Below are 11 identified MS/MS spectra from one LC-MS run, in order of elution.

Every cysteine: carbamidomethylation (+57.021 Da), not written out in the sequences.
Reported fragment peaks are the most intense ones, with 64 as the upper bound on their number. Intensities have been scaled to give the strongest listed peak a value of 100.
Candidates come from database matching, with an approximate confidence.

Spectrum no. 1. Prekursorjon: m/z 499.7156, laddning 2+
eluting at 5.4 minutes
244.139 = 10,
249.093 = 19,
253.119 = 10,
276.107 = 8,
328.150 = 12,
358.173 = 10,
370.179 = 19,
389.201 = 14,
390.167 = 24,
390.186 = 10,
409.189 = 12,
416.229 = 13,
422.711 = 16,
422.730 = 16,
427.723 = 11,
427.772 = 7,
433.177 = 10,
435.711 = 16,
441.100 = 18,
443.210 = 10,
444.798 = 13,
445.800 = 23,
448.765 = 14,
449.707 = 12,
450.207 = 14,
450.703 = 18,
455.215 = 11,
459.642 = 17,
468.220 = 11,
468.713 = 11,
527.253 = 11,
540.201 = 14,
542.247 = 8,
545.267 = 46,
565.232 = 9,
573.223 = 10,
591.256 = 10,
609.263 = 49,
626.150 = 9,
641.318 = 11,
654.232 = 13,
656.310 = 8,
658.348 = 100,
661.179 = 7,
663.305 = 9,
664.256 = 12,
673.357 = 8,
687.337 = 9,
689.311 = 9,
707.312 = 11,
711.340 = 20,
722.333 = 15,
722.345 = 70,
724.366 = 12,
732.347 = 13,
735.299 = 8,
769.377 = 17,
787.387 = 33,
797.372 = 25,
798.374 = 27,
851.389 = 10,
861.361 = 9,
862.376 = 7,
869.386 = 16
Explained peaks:
409.189: y3 +M(+15.99)SR
609.263: y5 +EA
722.345: y6 +L
851.389: y7 +E
390.167: b3 +M(+15.99)EL
244.139: y2-H2O
545.267: y5-CH4SO
591.256: y5-H2O
658.348: y6-CH4SO
787.387: y7-CH4SO
Interpretation: M(+15.99)ELEAM(+15.99)SR
Confidence: 0.99
Molecular formula: C38H67N11O16S2
Matched intensity: 34%
Species: Bos taurus

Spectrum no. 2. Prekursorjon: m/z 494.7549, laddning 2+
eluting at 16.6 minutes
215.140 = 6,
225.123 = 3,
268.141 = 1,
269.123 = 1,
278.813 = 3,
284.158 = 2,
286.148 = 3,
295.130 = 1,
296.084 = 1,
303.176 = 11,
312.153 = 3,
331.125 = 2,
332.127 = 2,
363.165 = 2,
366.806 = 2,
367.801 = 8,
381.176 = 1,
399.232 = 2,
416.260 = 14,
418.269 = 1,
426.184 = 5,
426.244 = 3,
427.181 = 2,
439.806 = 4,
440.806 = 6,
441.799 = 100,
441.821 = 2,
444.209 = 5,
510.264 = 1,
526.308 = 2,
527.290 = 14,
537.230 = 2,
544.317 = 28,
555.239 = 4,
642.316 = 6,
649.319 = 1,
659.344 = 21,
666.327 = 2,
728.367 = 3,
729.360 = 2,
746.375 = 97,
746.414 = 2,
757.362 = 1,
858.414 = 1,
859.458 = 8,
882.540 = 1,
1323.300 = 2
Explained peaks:
303.176: y2 +QR
416.260: y3 +I
544.317: y4 +Q
659.344: y5 +D
746.375: y6 +S
859.458: y7 +L
286.148: y2-NH3
399.232: y3-NH3
526.308: y4-H2O
527.290: y4-NH3
642.316: y5-NH3
728.367: y6-H2O
225.123: b2-H2O
312.153: b3-H2O
427.181: b4-H2O
555.239: b5-H2O
215.140: a2
331.125: internal SDQ
444.209: internal LSDQ
Interpretation: ELSDQIQR
Confidence: 0.99
Molecular formula: C40H69N13O16
Matched intensity: 59%
Species: Bos taurus

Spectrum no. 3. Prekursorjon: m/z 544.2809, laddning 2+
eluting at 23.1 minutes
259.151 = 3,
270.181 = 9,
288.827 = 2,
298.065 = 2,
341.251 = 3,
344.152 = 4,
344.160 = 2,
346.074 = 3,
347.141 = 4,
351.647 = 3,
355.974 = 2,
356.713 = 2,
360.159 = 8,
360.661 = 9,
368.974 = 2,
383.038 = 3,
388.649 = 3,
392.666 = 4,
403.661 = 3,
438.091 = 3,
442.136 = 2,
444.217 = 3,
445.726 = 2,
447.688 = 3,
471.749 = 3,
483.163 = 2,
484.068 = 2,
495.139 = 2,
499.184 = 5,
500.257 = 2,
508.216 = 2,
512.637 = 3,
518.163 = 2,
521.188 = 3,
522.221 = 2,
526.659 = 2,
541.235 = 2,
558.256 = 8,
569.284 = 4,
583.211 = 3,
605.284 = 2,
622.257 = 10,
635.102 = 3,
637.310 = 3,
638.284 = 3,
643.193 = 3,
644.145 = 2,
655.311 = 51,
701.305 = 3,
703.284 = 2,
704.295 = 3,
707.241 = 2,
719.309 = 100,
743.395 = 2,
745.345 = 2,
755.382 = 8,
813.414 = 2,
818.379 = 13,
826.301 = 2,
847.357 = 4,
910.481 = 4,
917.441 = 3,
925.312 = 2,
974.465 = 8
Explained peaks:
508.216: y4
622.257: y5 +N
719.309: y6 +P
360.159: y6²⁺
818.379: y7 +V
917.441: y8 +V
974.465: y9 +G
270.181: b3 +LGV
344.152: y3-NH3
444.217: y4-CH4SO
558.256: y5-CH4SO
655.311: y6-CH4SO
701.305: y6-H2O
351.647: y6-NH3²⁺
Interpretation: LGVVPNM(+15.99)EGR
Confidence: 0.99
Molecular formula: C45H78N14O15S
Matched intensity: 61%
Species: Bos taurus

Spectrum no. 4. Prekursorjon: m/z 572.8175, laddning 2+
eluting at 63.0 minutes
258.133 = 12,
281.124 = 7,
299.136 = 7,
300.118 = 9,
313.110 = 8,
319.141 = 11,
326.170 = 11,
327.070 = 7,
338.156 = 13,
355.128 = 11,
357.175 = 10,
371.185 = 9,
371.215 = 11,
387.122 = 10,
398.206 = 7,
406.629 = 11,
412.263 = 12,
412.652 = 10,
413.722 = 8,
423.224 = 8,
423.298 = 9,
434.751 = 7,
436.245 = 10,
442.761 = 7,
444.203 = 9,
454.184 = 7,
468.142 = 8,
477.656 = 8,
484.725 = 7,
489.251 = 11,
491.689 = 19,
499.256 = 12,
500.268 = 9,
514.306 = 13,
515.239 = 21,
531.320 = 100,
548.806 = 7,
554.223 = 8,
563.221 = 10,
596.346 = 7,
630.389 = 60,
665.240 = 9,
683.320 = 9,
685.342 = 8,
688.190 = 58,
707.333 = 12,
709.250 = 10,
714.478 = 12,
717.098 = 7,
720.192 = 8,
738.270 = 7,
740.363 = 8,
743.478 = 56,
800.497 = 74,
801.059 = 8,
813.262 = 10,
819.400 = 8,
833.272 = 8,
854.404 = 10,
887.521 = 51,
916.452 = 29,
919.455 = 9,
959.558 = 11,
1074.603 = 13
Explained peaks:
531.320: y5
630.389: y6 +V
743.478: y7 +L
800.497: y8 +G
887.521: y9 +S
515.239: b6
685.342: b8 +VA
514.306: y5-NH3
Interpretation: ADASGLVAALTR
Confidence: 0.99
Molecular formula: C48H85N15O17
Matched intensity: 39%
Species: Bos taurus

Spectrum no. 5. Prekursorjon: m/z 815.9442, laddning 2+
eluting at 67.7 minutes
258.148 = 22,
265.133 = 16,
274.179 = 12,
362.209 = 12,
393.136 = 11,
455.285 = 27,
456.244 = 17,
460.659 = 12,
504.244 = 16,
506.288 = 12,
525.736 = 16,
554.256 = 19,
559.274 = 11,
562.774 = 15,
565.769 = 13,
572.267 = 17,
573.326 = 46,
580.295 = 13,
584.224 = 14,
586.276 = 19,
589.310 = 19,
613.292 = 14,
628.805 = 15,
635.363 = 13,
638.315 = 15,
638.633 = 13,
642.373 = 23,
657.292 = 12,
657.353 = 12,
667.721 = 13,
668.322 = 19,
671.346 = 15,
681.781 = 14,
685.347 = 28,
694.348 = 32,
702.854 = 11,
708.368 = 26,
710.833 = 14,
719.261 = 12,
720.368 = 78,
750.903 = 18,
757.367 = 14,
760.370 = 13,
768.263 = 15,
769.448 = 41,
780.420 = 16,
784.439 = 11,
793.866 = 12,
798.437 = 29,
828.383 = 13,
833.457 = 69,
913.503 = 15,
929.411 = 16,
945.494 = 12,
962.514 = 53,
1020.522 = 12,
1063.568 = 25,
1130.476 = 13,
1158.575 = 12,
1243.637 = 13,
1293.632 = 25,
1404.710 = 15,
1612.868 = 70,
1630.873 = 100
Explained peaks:
573.326: y5
720.368: y6 +M(+15.99)
833.457: y7 +I
1404.710: y12
702.854: y12²⁺
455.285: b4
798.437: b7 +NTQ
1243.637: b11
258.148: y2-NH3
1158.575: y10-H2O
580.295: y10-NH3²⁺
694.348: y12-NH3²⁺
750.903: y13-NH3²⁺
780.420: b7-H2O
1630.873: prec
456.244: internal LLDN
Interpretation: LLLDNTQIM(+15.99)NALQK
Confidence: 0.90
Molecular formula: C70H123N19O23S
Matched intensity: 38%
Species: Bos taurus

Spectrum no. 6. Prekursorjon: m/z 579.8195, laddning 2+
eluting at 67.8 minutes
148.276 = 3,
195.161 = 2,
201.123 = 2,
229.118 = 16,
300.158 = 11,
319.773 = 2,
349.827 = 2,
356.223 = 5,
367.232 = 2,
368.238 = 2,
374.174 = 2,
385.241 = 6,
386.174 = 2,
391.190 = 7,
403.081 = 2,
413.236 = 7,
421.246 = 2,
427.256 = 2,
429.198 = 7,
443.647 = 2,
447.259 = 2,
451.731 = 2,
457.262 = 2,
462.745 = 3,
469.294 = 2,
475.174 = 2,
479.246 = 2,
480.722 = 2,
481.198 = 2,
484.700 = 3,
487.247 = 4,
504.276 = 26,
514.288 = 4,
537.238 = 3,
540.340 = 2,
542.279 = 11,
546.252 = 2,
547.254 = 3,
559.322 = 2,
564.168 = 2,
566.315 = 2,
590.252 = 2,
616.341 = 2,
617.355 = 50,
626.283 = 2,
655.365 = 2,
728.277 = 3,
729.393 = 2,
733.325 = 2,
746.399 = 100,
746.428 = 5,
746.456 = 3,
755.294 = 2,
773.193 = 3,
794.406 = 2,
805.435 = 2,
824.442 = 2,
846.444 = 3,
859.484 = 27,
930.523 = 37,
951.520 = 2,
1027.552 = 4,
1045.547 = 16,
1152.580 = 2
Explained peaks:
391.190: y3 +TDR
504.276: y4 +I
617.355: y5 +I
746.399: y6 +E
859.484: y7 +I
930.523: y8 +A
1045.547: y9 +D
229.118: b2 +ID
300.158: b3 +A
413.236: b4 +I
542.279: b5 +E
655.365: b6 +I
487.247: y4-NH3
421.246: y7-H2O²⁺
201.123: a2
385.241: a4
514.288: a5
427.256: internal AIEI
429.198: internal DAIE
457.262: internal EIIT
Interpretation: IDAIEIITDR
Confidence: 0.99
Molecular formula: C50H87N13O18
Matched intensity: 77%
Species: Bos taurus

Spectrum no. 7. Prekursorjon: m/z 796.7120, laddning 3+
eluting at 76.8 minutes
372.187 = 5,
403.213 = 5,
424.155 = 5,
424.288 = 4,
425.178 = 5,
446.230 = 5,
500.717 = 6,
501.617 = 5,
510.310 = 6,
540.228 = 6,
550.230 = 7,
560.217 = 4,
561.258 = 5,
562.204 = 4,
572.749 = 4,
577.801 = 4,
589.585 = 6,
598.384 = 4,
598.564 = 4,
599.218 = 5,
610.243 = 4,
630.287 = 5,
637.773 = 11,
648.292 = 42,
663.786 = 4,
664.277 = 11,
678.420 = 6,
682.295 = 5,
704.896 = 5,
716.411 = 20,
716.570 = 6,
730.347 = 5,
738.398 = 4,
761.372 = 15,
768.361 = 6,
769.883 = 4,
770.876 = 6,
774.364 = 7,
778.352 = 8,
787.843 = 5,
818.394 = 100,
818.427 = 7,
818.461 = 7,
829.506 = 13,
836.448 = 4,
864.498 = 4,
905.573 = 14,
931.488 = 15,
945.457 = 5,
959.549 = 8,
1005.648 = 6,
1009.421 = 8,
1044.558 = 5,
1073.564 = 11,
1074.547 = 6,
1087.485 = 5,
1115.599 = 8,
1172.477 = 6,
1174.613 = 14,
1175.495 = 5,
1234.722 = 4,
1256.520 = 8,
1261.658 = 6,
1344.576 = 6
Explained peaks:
446.230: y4
561.258: y5 +D
648.292: y6 +S
761.372: y7 +I
818.394: y8 +G
931.488: y9 +L
1044.558: y10 +I
1115.599: y11 +A
1009.421: b10
1172.477: b11 +Y
1344.576: b13 +TA
630.287: y6-H2O
372.187: y7-H2O²⁺
663.786: b13-H2O²⁺
Interpretation: (+42.01)-AGSTTEHAPDYTAILGISDEAAR
Confidence: 0.90
Molecular formula: C101H158N28O39
Matched intensity: 42%
Species: Bos taurus

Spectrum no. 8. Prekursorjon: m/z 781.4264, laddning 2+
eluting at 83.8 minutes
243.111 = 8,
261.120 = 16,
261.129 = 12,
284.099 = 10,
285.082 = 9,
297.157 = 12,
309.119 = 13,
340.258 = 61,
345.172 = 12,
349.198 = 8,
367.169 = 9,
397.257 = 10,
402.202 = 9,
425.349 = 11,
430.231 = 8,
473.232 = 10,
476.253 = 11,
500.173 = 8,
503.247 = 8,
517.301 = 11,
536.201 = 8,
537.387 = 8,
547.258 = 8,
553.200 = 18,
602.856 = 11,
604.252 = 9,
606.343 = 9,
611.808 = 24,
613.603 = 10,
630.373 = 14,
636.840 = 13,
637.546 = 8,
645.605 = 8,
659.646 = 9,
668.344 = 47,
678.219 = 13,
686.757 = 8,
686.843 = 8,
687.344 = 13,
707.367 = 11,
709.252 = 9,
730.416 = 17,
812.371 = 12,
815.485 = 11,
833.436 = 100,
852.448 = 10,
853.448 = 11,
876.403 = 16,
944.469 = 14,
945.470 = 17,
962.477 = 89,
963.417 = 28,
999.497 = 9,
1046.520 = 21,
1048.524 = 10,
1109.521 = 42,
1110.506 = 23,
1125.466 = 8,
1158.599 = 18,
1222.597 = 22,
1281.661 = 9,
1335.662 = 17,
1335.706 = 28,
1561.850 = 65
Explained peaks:
833.436: y7
962.477: y8 +E
1109.521: y9 +M(+15.99)
1222.597: y10 +L
611.808: y10²⁺
668.344: y11²⁺ +I
340.258: b3 +LII
944.469: y8-H2O
473.232: y8-NH3²⁺
1158.599: y10-CH4SO
1561.850: prec
Interpretation: LIILM(+15.99)EPFEEALK
Confidence: 0.90
Molecular formula: C73H120N14O21S
Matched intensity: 44%
Species: Bos taurus

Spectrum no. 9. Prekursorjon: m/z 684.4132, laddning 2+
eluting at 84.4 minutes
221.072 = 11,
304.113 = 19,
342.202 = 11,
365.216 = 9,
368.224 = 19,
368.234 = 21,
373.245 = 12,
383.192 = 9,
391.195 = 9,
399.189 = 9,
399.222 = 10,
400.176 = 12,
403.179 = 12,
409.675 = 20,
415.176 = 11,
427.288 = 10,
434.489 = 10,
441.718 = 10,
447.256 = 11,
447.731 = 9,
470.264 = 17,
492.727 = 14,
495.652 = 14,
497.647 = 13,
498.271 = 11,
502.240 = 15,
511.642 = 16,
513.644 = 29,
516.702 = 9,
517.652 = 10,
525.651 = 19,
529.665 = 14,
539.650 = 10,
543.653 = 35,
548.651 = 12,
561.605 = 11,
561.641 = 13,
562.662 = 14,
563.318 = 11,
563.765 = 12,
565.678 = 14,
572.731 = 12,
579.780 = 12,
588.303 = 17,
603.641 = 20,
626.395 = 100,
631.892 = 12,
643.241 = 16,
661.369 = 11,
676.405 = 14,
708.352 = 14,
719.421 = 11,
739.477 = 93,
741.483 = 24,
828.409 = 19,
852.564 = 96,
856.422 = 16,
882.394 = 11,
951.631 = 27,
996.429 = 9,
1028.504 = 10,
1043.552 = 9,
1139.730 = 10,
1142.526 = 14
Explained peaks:
626.395: y6
739.477: y7 +L
852.564: y8 +L
951.631: y9 +V
399.189: b4-H2O
304.113: internal DST
403.179: internal DSTV
427.288: internal TVLL
Interpretation: IDSTVLLGALPLR
Confidence: 0.90
Molecular formula: C62H110N16O18
Matched intensity: 32%

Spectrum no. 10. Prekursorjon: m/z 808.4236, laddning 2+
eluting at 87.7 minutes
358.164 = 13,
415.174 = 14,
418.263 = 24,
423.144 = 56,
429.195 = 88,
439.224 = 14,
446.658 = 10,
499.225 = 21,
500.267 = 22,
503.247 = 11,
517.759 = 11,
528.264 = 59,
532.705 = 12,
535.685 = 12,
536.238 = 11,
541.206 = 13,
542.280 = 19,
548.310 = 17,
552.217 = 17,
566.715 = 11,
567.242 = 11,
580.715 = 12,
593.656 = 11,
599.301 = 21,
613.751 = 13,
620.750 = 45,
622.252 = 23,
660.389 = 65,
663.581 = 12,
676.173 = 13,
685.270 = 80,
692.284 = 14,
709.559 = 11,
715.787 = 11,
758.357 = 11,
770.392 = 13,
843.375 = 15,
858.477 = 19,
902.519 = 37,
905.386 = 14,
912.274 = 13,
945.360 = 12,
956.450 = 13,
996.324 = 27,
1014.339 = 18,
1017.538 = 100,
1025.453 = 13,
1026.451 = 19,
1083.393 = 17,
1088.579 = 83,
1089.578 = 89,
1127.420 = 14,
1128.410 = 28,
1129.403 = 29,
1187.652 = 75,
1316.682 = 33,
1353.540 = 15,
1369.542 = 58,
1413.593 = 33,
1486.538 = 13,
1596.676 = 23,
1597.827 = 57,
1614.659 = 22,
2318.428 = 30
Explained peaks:
418.263: y4
660.389: y6 +LE
902.519: y8 +EL
1017.538: y9 +D
1088.579: y10 +A
1187.652: y11 +V
1316.682: y12 +E
429.195: b4
528.264: b5 +V
599.301: b6 +A
843.375: b8 +DE
956.450: b9 +L
500.267: y9-H2O²⁺
1089.578: y10+i
Interpretation: AEVEVADELLESLAK
Confidence: 0.99
Molecular formula: C70H118N16O27
Matched intensity: 42%
Species: Bos taurus

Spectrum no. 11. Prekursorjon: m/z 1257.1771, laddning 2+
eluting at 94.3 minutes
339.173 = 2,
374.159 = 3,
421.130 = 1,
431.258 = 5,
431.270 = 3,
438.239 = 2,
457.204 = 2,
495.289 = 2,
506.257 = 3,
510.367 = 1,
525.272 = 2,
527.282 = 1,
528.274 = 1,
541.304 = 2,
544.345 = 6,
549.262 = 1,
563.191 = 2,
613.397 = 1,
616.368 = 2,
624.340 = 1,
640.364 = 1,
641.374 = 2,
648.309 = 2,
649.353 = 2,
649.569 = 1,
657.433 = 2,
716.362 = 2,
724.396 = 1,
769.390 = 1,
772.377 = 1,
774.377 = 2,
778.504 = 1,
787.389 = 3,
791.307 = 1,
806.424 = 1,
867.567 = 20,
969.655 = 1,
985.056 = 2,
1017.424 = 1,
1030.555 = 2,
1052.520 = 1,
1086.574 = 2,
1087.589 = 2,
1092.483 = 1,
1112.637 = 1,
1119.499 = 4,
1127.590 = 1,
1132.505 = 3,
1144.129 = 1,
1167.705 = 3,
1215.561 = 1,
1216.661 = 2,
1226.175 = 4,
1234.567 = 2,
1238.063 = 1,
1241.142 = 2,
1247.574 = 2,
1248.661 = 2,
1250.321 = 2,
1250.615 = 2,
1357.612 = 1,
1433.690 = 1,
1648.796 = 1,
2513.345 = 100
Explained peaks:
431.258: y4
544.345: y5 +I
657.433: y6 +L
867.567: y8 +PI
1167.705: y11 +SNV
1086.574: y20²⁺
527.282: b5
640.364: b6 +L
787.389: b7 +M(+15.99)
1132.505: b10 +TDE
1433.690: b13 +TIS
985.056: y18-H2O²⁺
438.239: b4-H2O
769.390: b7-H2O
1215.561: b11-H2O
1248.661: prec-NH3²⁺
2513.345: prec
Interpretation: VELNALM(+15.99)TDETISNVPILILGNK
Confidence: 0.99
Molecular formula: C110H189N27O37S
Matched intensity: 65%
Species: Bos taurus

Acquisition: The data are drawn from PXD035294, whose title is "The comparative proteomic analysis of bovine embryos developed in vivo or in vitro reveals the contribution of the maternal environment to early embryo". Organism: Bos taurus. Conditions of this sample: material: pool of 4 embryos; time: 8-12 cell stage. The proteins were cleaved with trypsin. Spectrometer: timsTOF.